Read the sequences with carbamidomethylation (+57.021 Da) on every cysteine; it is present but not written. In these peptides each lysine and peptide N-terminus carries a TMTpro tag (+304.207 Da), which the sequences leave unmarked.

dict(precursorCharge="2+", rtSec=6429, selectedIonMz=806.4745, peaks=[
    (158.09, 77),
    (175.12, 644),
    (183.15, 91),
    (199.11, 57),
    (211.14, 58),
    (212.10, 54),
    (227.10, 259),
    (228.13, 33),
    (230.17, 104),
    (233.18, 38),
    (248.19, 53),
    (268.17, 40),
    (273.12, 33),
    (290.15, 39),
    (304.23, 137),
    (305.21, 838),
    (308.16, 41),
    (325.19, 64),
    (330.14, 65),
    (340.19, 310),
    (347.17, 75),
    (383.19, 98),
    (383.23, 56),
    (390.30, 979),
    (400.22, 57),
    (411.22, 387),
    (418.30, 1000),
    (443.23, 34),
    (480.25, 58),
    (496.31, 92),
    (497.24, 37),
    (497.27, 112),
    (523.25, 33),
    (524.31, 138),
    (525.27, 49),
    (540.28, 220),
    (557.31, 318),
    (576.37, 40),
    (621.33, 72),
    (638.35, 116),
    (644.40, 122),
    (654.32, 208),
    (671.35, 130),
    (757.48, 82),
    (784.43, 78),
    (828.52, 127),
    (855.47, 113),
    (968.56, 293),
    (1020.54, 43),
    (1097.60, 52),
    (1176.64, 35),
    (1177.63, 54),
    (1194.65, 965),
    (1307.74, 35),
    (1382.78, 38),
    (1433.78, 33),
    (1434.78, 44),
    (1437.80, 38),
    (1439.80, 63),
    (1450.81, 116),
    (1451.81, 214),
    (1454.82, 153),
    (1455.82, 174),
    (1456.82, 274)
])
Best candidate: IPELAINPLGDR
Chance of being right: 99%
Modifications: only the fixed ones
Elemental formula: C66[13C]7H123N17[15N]2O21
Intensity explained: 79%
Backbone bonds with an ion: 10 of 11
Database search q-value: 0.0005
Matched peaks: 175.12 [y1]; 290.15 [y2]; 347.17 [y3]; 557.31 [y5]; 671.35 [y6]; 784.43 [y7]; 855.47 [y8]; 968.56 [y9]; 1097.60 [y10]; 1194.65 [y11]; 418.30 [b1]; 644.40 [b3]; 757.48 [b4]; 828.52 [b5]; 158.09 [y1-NH3]; 273.12 [y2-NH3]; 330.14 [y3-NH3]; 443.23 [y4-NH3]; 540.28 [y5-NH3]; 654.32 [y6-NH3]; 1176.64 [y11-H2O]; 1177.63 [y11-NH3]; 390.30 [a1]; 183.15 [internal PL-CO]; 199.11 [internal PE-CO]; 211.14 [internal PL]; 212.10 [internal NP]; 227.10 [internal PE]; 228.13 [internal IN]; 268.17 [internal PLG]; 325.19 [internal INP]; 340.19 [internal PEL]; 383.19 [internal PLGD]; 411.22 [internal PELA]; 524.31 [internal PELAI]; 638.35 [internal PELAIN]; 305.21 [cleaved tag]

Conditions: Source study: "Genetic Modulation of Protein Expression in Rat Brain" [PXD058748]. The biological source of the sample is Rattus norvegicus. The sample: material: whole brain. Proteolysis was carried out with trypsin. Note that the data were acquired on Orbitrap Fusion with HCD fragmentation.